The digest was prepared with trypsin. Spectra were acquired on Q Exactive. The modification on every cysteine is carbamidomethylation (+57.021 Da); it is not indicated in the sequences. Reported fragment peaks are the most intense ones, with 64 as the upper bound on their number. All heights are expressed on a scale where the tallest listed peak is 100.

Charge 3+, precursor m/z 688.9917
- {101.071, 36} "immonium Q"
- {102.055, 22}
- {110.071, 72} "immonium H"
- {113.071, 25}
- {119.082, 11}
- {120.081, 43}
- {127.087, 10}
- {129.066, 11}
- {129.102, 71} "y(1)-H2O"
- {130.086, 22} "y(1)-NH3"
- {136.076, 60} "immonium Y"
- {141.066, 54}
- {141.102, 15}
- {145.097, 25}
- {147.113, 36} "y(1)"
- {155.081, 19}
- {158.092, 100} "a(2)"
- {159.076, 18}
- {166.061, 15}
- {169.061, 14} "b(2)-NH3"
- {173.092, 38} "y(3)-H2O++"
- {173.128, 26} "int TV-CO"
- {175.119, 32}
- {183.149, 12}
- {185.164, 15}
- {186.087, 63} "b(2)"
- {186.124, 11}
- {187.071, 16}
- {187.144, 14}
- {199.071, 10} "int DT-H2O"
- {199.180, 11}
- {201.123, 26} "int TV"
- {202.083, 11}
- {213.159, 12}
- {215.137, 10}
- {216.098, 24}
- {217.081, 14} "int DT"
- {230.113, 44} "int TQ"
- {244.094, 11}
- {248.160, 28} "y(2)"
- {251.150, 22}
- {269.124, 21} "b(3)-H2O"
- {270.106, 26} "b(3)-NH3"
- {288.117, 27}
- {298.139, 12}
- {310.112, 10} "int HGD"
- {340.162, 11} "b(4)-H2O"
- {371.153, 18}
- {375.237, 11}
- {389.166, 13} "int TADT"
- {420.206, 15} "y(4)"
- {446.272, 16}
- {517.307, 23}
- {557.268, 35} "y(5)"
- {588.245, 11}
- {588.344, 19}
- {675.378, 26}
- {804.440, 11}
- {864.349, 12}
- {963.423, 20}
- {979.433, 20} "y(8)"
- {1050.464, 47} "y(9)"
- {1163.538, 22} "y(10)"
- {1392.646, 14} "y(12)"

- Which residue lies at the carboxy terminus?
  It is lysine (K).

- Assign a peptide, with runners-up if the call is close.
  NATADTVTQIAYQMHGDTK
Assignment confidence: 99%
Not ruled out: -
Likely co-fragmented peptide: GETYHFEVVSNESAAAISR (3+), giving 175.119 y(1), 187.071 b(2), 288.117 b(3), 375.237 y(3), 446.272 y(4), 517.307 y(5), 588.245 b(5), 588.344 y(6), 675.378 y(7), 864.349 b(7), 963.423 b(8)